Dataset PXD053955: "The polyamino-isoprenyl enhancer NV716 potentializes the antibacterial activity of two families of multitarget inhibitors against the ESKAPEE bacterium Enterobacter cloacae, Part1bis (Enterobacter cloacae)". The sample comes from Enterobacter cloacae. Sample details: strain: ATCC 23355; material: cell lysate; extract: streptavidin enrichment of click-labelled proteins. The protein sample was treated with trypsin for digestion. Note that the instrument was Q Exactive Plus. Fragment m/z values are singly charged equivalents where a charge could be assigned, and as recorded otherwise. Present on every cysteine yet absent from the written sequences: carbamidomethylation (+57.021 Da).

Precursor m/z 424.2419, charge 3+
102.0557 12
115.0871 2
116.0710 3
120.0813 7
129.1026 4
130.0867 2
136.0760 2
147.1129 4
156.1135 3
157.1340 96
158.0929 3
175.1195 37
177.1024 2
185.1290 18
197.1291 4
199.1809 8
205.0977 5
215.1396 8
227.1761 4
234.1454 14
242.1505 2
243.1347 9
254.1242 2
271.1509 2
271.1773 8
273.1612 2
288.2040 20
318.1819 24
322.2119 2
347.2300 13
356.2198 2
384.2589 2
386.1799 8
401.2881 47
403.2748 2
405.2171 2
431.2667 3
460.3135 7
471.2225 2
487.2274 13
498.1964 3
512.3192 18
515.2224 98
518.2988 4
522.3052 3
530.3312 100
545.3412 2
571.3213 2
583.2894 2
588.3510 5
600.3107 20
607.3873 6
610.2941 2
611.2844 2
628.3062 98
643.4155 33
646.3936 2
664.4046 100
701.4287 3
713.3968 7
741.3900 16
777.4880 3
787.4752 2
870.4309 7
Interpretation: NRDELLELIR - 0.99
Modifications: none
Precursor mass error: -0.2 ppm
Share of listed intensity explained: 62%
Bonds covered: 8 of 9
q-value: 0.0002
Measured neutral mass: 1269.704 Da
What each peak is:
- imm. E, 102.0557
- y1-17, 158.0929
- y1, 175.1195
- int(LL-28), 199.1809
- int(EL-28), 215.1396
- int(LL), 227.1761
- int(EL), 243.1347
- b2-17, 254.1242
- b2, 271.1509
- y2-17, 271.1773
- y2, 288.2040
- y5^2+, 322.2119
- int(ELL), 356.2198
- y3-17, 384.2589
- b3, 386.1799
- y3, 401.2881
- a4, 487.2274
- b4-17, 498.1964
- y4-18, 512.3192
- b4, 515.2224
- y4, 530.3312
- a5, 600.3107
- b5-18, 610.2941
- b5-17, 611.2844
- b5, 628.3062
- y5, 643.4155
- a6, 713.3968
- b6, 741.3900
- b7, 870.4309